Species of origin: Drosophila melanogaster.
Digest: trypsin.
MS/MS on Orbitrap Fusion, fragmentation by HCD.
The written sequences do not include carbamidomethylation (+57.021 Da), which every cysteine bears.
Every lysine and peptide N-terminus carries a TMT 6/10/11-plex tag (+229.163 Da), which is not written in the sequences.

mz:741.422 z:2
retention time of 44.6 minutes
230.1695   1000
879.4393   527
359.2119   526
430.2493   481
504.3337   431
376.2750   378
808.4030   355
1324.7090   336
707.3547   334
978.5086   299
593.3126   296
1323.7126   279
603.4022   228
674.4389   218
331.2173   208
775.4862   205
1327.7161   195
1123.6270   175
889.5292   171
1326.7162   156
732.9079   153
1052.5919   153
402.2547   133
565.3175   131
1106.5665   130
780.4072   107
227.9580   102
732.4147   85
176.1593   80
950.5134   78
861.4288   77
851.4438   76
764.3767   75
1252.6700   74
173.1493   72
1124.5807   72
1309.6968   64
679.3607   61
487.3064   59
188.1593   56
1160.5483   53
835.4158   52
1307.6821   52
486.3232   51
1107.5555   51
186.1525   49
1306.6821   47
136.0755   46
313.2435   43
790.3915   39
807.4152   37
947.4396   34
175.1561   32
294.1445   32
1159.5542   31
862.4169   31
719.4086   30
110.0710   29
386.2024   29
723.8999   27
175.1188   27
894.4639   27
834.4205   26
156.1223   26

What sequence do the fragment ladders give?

The precursor at m/z 741.422, charge 2+, has a neutral mass of 1480.829 Da.

With water plus a proton (19.018) as the starting point, the y ladder from the C-terminus reads:
y1 376.2750: +357.2572 = K(+229.16)
y2 504.3337: +128.0587 = Q
y3 603.4022: +99.0685 = V
y4 674.4389: +71.0367 = A
y5 775.4862: +101.0473 = T
y6 889.5292: +114.0430 = N
y7 1052.5919: +163.0627 = Y
y8 1123.6270: +71.0351 = A
MH+ minus the last y ion: 358.21 = E with the terminal +229.16

In the b series, reading runs from the N-terminus and begins at a proton (1.007):
b1 359.2119: +358.2046 = E with the terminal +229.16
b2 430.2493: +71.0374 = A
b3 593.3126: +163.0633 = Y
b4 707.3547: +114.0421 = N
b5 808.4030: +101.0483 = T
b6 879.4393: +71.0363 = A
b7 978.5086: +99.0693 = V
b8 1106.5665: +128.0579 = Q
Remainder from the last b ion to MH+ minus water: 357.26 = K(+229.16)

The peptide comes out as EAYNTAVQK, calculated mass 1480.829 Da.

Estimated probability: 0.99
Explained peaks: whole tag 230.1695, b6 879.4393, b1 359.2119, b2 430.2493, y2 504.3337, y1 376.2750, b5 808.4030, b4 707.3547, b7 978.5086, b3 593.3126, y3 603.4022, y4 674.4389, a1 331.2173, y5 775.4862, y8 1123.6270, y6 889.5292, precursor-NH3^2 732.9079, y7 1052.5919, a2 402.2547, a3 565.3175, b8 1106.5665, a5 780.4072, precursor-H2O^2 732.4147, a7 950.5134, b6-H2O 861.4288, a6 851.4438, a4 679.3607, y2-NH3 487.3064, y2-H2O 486.3232, imm(Y) 136.0755, b5-H2O 790.3915, b6-NH3 862.4169, NTAV internal 386.2024